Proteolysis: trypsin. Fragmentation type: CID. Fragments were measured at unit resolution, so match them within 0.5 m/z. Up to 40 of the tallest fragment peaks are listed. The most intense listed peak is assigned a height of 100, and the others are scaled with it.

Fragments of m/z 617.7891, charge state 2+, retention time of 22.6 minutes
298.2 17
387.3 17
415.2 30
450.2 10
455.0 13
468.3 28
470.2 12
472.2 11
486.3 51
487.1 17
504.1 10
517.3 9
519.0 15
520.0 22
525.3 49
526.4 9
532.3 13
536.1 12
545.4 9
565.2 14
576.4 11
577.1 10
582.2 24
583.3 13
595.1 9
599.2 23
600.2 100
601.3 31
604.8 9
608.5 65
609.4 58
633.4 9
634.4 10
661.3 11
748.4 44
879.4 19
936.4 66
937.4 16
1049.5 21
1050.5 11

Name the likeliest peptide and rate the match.
GQLGMSEEQQK
Confidence in the match: 99%

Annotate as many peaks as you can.
532.3  y4
661.3  y5
748.4  y6
879.4  y7
936.4  y8
1049.5  y9
525.3  y9^2
470.2  b5-NH3
608.5  parent-H2O^2
937.4  y8 M+1
1050.5  y9 M+1

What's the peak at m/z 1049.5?
The ion y9 gives the peak at m/z 1049.5; it corresponds to the last 9 residues (LGMSEEQQK), charge 1+.

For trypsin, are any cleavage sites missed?
Zero.

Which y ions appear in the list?
y4, y5, y6, y7, y8 and y9.